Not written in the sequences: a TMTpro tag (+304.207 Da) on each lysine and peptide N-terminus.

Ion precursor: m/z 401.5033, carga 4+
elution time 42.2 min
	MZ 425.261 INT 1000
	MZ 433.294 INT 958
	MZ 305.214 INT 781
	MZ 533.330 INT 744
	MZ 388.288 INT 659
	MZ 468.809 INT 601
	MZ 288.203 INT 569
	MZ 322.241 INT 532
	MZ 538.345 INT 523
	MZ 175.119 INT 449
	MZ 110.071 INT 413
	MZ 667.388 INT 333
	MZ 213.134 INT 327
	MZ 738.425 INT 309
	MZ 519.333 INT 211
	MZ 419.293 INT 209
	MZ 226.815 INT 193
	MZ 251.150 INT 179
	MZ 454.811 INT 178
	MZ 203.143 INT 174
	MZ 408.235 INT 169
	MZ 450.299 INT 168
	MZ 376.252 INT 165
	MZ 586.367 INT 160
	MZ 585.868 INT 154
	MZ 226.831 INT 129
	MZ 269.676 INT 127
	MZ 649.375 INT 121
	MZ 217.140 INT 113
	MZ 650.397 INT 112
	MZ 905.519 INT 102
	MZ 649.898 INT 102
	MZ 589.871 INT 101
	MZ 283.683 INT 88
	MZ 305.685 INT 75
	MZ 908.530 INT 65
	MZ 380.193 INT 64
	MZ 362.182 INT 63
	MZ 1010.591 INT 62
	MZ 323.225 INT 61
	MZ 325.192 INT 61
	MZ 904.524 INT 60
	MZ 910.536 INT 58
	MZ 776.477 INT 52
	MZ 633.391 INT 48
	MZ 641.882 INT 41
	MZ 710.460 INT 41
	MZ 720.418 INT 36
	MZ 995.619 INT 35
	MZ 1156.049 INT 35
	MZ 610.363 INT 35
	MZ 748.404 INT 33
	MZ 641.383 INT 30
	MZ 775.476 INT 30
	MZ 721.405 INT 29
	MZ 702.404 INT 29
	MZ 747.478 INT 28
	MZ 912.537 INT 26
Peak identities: 110.071 immonium H; 175.119 y1+; 213.134 y3++; 251.150 int LH; 269.676 y4++; 288.203 y2+; 305.214 cleaved tag; 325.192 y5-H2O++; 362.182 int ELH-H2O; 380.193 int ELH; 408.235 y3-NH3+; 425.261 y3+; 433.294 b2++; 468.809 b3++; 533.330 b4++; 538.345 y4+; 585.868 y7++; 586.367 y7++ isotope; 589.871 b5++; 633.391 int KAE; 649.375 y5-H2O+; 667.388 y5+; 720.418 y6-H2O+; 721.405 y6-NH3+; 738.425 y6+
Peptide matches:
1. QKAELHLR: 99%
Modified residues: only the fixed ones; Molecular formula: C59[13C]14H125N17[15N]4O18; Precursor mass error: -1.3 ppm; Share of listed intensity explained: 68%; Bonds covered: 7 of 7; Taxon: Bdellovibrio bacteriovorus

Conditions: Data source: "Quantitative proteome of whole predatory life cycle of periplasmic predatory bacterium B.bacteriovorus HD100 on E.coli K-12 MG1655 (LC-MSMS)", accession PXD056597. The sample was obtained from Bdellovibrio bacteriovorus HD100. Experimental condition: strain: HD100 and K-12 MG1655; material: cell pellet; genotype: wild type; medium: Ca/HEPES buffer. Digested with trypsin. The instrument was Orbitrap Fusion Lumos.